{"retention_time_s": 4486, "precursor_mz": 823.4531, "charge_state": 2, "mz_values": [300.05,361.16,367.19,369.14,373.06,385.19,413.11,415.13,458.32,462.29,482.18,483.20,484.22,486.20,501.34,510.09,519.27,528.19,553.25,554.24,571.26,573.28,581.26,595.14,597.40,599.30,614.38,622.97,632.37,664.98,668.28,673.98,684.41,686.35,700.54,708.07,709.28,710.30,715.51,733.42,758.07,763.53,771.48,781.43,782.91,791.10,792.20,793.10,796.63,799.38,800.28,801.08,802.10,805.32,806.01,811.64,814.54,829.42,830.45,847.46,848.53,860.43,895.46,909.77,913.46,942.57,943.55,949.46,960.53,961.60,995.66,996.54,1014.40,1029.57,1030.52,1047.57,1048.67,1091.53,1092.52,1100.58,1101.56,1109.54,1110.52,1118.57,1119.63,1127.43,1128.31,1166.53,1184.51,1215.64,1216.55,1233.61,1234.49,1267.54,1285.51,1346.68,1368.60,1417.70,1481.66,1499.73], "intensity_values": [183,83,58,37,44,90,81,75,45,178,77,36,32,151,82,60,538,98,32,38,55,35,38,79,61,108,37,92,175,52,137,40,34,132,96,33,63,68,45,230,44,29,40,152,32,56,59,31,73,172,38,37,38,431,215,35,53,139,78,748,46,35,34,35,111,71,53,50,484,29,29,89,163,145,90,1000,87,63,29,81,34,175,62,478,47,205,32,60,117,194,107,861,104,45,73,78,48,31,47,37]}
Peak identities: {"y3 +TLK": 361.16, "y4 +T": 462.29, "y5 +G": 519.27, "y6 +I": 632.37, "y7 +T": 733.42, "y8 +N": 847.46, "y9 +L": 960.53, "y10 +S": 1047.57, "y11 +A": 1118.57, "y12 +D": 1233.61, "y13 +I": 1346.68, "y13^2": 673.98, "y14 +A": 1417.70, "b3 +IDA": 300.05, "b4 +I": 413.11, "b5 +D": 528.19, "b6 +A": 599.30, "b7 +S": 686.35, "b8 +L": 799.38, "b9 +N": 913.46, "b10 +T": 1014.40, "b11 +I": 1127.43, "b12 +G": 1184.51, "b15 +TTL": 1499.73, "y5-H2O": 501.34, "y6-H2O": 614.38, "y8-H2O": 829.42, "y9-H2O": 942.57, "y10-H2O": 1029.57, "y11-H2O": 1100.58, "y12-H2O": 1215.64, "y14-H2O^2": 700.54, "b6-H2O": 581.26, "b7-H2O": 668.28, "b8-H2O": 781.43, "b9-H2O": 895.46, "b10-H2O": 996.54, "b11-H2O": 1109.54, "b12-H2O": 1166.53, "b13-H2O": 1267.54, "b14-H2O": 1368.60, "b15-H2O": 1481.66, "a4": 385.19, "a6": 571.26, "precursor-H2O^2": 814.54, "b8 isotope": 800.28, "y8 isotope": 848.53, "y9 isotope": 961.60, "y10 isotope": 1048.67, "y11 isotope": 1119.63, "b11 isotope": 1128.31, "y12-H2O isotope": 1216.55, "y12 isotope": 1234.49}
Ranking:
- IDAIDASLNTIGTTLK (99%)
Mods: none
Calculated monoisotopic mass: 1644.8934 Da
Share of listed intensity explained: 74%
Precursor neutral mass: 1644.892 Da
Order taken from the database: I1-D2, T14-L15

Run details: Proteins were subjected to digestion with trypsin. Which instrument and fragmentation? LTQ Orbitrap Velos and CID. MS2 resolution: low (0.5 m/z tolerance).